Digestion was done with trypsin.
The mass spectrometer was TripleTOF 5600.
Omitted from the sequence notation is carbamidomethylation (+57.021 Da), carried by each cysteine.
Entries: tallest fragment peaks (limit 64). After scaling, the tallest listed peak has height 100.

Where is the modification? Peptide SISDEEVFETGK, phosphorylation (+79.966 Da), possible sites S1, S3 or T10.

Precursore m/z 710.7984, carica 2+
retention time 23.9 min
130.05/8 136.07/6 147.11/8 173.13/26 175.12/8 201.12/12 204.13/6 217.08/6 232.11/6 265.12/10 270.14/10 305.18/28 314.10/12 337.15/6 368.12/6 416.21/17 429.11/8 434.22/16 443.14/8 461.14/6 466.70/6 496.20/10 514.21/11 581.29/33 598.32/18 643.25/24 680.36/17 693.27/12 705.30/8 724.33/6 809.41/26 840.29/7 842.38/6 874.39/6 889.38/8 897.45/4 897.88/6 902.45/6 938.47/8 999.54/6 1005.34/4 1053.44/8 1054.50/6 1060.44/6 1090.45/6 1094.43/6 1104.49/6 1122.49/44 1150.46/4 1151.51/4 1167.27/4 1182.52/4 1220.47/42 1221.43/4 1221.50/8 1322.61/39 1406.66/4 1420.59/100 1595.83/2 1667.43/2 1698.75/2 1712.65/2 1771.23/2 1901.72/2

Position of the modification: S3. Written out: SIS(ph)DEEVFETGK. The observation of b2 at 201.12 and y10 at 1220.47 is consistent with S3 and inconsistent with S1. y3 at 305.18, y5 at 581.29 and y7 at 809.41 can be matched with the modification on S3, but not with it on T10.

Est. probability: 99%
Peak assignments: y1 +K (147.11), y2 +G (204.13), y3 +T (305.18), y4 +E (434.22), y5 +F (581.29), y6 +V (680.36), y7 +E (809.41), y10 +S(ph)DE (1220.47), b2 +SI (201.12), b3 +S(ph) (368.12), b7 (840.29), y4-H2O (416.21), y10-H3PO4 (1122.49), b5-H3PO4 (514.21), b6-H3PO4 (643.25), b8-H3PO4 (889.38), a2 (173.13), prec (1420.59)